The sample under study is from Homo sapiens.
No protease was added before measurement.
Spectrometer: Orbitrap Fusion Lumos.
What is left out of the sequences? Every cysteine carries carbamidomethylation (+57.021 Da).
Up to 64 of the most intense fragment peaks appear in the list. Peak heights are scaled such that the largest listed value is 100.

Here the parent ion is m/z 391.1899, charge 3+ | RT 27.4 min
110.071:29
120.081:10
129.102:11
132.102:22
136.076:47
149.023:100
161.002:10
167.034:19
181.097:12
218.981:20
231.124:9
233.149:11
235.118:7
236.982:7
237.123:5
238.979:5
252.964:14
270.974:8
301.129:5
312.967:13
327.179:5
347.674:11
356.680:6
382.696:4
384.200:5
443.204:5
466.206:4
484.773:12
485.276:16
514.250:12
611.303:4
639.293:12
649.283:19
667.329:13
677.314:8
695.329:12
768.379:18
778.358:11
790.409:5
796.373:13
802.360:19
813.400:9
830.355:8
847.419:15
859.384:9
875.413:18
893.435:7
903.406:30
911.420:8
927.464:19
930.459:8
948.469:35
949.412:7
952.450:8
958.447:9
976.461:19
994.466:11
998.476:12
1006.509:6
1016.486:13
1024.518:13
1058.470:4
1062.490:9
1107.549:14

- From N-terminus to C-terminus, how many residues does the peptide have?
  9 residues in total.

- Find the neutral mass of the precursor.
  Take the m/z, subtract 1.00728, multiply what remains by 3, and you get 1170.548 Da.

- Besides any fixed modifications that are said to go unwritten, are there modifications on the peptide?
  Yes. Mods: oxidation on M1.

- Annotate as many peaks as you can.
  132.10 (y1 +L); 233.15 (y2 +T); 790.41 (y6); 927.46 (y7 +H); 1024.52 (y8 +P); 639.29 (b5); 1006.51 (y8-H2O); 181.10 (b2-CH4SO); 875.41 (b7-CH4SO); 976.46 (b8-CH4SO); 110.07 (imm H); 136.08 (imm Y)

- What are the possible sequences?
  * M(+15.99)PHEKHYTL, very strong, 99%

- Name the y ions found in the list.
  y1, y2, y6, y7 and y8.